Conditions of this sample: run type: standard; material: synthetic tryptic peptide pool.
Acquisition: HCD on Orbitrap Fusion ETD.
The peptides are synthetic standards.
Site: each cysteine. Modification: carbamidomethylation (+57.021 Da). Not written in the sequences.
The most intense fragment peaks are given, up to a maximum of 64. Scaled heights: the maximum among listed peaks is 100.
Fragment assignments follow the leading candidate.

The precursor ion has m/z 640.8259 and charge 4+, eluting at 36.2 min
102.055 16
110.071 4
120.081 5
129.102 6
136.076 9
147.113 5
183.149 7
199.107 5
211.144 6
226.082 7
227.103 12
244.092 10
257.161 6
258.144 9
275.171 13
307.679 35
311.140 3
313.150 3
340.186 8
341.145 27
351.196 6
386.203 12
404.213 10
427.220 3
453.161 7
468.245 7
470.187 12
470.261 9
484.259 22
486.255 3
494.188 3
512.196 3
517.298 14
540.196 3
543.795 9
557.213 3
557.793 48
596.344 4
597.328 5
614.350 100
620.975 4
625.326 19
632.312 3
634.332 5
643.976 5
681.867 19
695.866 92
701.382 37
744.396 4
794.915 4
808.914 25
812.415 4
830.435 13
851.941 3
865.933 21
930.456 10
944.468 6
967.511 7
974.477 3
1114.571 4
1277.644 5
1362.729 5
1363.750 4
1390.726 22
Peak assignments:
  147.113 y1+ +K
  275.171 y2+ +Q
  404.213 y3+ +E
  517.298 y4+ +L
  614.350 y5+ +P
  307.679 y5++
  701.382 y6+ +S
  351.196 y6++
  944.468 y8+ +NE
  634.332 b5+
  967.511 b8+ +PVH
  484.259 b8++
  1114.571 b9+ +F
  557.793 b9++
  1277.644 b10+ +Y
  1390.726 b11+ +I
  695.866 b11++
  744.396 b12++ +P
  808.914 b13++ +E
  865.933 b14++ +N
  930.456 b15++ +E
  129.102 y1-H2O+
  257.161 y2-H2O+
  258.144 y2-NH3+
  386.203 y3-H2O+
  596.344 y5-H2O+
  597.328 y5-NH3+
  1362.729 a11+
  183.149 int. IP-CO
  199.107 int. PE-CO
  211.144 int. IP
  226.082 int. EN-H2O
  227.103 int. PE
  244.092 int. EN
  311.140 int. FY
  340.186 int. IPE
  341.145 int. PEN
  427.220 int. ESPL
  468.245 int. PLEQ
  470.187 int. PENE
  557.213 int. PENES
  102.055 Imm-E
  110.071 Imm-H
  120.081 Imm-F
  136.076 Imm-Y
  1363.750 a11+ M+1
Suggested sequence: YSNLRPVHFYIPENESPLEQK (confidence 99%)
Formula: C117H174N30O35 | Calculated monoisotopic mass: 2559.2758 Da | Error: -0.5 ppm | Bonds covered: 14 of 20 | Measured neutral mass: 2559.274 Da | Residues whose order the peaks leave open: Y1-R5, P6-H8